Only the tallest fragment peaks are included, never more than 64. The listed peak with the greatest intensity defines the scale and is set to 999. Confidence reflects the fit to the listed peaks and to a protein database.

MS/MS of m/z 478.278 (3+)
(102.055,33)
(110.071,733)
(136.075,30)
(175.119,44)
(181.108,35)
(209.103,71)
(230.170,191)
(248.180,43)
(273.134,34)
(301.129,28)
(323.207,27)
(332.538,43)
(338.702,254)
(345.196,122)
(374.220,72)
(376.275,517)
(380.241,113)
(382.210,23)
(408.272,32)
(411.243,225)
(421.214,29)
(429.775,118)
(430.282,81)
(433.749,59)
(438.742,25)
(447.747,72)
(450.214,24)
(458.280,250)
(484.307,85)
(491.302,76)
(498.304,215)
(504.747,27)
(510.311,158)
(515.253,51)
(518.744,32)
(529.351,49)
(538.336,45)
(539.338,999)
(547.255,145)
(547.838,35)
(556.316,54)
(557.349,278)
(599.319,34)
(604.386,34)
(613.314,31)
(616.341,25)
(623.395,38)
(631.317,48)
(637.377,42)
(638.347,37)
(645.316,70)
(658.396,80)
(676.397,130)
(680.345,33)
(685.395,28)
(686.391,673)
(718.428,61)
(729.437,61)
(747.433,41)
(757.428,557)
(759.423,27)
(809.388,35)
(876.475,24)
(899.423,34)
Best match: [TMT6plex]-DIVEAHYK[TMT6plex] [confident]
Molecular formula: C60[13C]8H107N13[15N]2O18; Calculated monoisotopic mass: 1431.8128 Da; Matched intensity: 70%; Bond coverage: 7 of 7; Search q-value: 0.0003; Protein: Glutamine synthetase (CTHT_0062540, G0SE59); Species: Chaetomium thermophilum; Observed mass: 1431.812 Da; Stretches of unproven order: none
Annotation: 102.055 -> imm E, 110.071 -> imm H, 136.075 -> imm Y, 181.108 -> internal AH-CO, 209.103 -> internal AH, 230.170 -> intact tag, 273.134 -> internal HY-CO, 301.129 -> internal HY, 338.702 -> y3^2, 345.196 -> b1, 374.220 -> y4^2, 376.275 -> y1, 430.282 -> a2, 438.742 -> y5^2, 447.747 -> b6^2, 458.280 -> b2, 529.351 -> a3, 539.338 -> y2, 557.349 -> b3, 658.396 -> a4, 676.397 -> y3, 686.391 -> b4, 729.437 -> a5, 747.433 -> y4, 757.428 -> b5, 876.475 -> y5

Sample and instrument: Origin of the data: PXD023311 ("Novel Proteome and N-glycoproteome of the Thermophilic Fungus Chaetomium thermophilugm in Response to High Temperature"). Derived from Thermochaetoides thermophila. Sample details: strain: CGMCC 3.17990; material: mycelium; medium: CCM medium; time: 3 days growth; temperature: 30, 50 and 55 °C mixed in one TMT set; fraction: 8. Digestion of the proteins employed trypsin. Fragmentation was carried out by HCD, with Q Exactive Plus as the instrument.